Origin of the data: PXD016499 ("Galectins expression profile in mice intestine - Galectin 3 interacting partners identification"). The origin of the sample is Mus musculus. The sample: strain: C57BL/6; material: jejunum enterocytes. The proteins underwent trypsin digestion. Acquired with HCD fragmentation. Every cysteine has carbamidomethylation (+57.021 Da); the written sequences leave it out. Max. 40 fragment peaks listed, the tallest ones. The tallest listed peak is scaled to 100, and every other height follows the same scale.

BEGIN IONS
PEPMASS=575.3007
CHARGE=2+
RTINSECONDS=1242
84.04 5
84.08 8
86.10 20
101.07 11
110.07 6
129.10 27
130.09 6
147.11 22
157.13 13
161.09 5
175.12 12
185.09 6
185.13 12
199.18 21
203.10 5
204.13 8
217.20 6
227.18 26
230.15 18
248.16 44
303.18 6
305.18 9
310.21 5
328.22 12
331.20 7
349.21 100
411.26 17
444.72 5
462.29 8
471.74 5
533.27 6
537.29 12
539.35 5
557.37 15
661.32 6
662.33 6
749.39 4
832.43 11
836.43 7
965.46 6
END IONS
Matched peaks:
* 147.11 = y1 +K
* 303.18 = y5^2
* 749.39 = y7 +GS
* 836.43 = y8 +S
* 965.46 = y9 +E
* 185.13 = b2 +LA
* 129.10 = y1-H2O
* 130.09 = y1-NH3
* 157.13 = a2
* 84.04 = immonium E-H2O
* 84.08 = immonium K-NH3
* 86.10 = immonium L/I
Top candidate: LAESGSCLGKK
Estimated confidence: 99%
PTMs: only the fixed ones
Mass error: +0.8 ppm
Share of listed intensity explained: 26%
Bond coverage: 5 of 10
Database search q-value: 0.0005
Measured neutral mass: 1148.587 Da